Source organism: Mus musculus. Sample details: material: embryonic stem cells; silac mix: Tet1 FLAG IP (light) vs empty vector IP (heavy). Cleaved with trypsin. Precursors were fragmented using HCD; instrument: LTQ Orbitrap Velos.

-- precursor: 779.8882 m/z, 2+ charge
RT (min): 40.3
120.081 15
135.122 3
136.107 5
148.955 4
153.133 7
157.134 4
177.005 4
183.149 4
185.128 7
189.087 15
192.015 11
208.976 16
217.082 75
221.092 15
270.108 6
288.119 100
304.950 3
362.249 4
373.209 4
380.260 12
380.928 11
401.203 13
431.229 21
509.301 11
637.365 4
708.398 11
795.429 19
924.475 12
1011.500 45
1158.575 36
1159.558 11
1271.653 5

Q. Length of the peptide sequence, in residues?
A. Residue count: 14.

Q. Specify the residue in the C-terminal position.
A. Lysine (K)

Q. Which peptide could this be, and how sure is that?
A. SEALFSESAQEQVK[Label:13C(6)] (near certain, 99%)

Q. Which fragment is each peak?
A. 120.081 -> F immonium, 135.122 -> y1-H2O, 136.107 -> y1-NH3, 153.133 -> y1, 157.134 -> internal-AL-CO, 185.128 -> internal-AL, 189.087 -> a2, 217.082 -> b2, 270.108 -> b3-H2O, 288.119 -> b3, 362.249 -> y3-H2O, 373.209 -> a4, 380.260 -> y3, 401.203 -> b4, 509.301 -> y4, 637.365 -> y5, 708.398 -> y6, 795.429 -> y7, 924.475 -> y8, 1011.500 -> y9, 1158.575 -> y10, 1271.653 -> y11

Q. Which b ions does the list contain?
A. b2, b3 and b4.

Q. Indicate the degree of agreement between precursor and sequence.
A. A theoretical m/z of 779.8882 puts the error at 0.0 ppm.

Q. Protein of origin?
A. Probable helicase senataxin (Setx, A2AKX3), residues 692 to 705.